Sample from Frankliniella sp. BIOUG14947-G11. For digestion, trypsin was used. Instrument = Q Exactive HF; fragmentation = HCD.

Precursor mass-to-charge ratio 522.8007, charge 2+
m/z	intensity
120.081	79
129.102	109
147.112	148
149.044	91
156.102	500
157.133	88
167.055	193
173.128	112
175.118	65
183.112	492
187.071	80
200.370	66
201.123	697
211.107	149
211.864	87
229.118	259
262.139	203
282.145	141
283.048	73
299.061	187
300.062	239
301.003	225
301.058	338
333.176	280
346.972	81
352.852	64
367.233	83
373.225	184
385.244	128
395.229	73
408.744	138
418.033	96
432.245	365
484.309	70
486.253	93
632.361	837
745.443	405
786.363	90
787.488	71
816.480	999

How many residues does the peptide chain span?
Residues: 9.

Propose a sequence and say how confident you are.
EVALK[Lactyl]VADK (confidence 0.90)

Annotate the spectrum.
{"129.102": "y1-H2O", "147.112": "y1", "187.071": "internal AD", "201.123": "a2", "211.107": "b2-H2O", "229.118": "b2", "262.139": "y2", "282.145": "b3-H2O", "333.176": "y3", "373.225": "y6²⁺", "385.244": "internal ALK[Lactyl]", "395.229": "b4-H2O", "408.744": "y7²⁺", "432.245": "y4", "484.309": "internal VALK[Lactyl]", "486.253": "internal K[Lactyl]VAD", "632.361": "y5", "745.443": "y6", "816.480": "y7"}

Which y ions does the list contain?
y1, y2, y3, y4, y5, y6 and y7.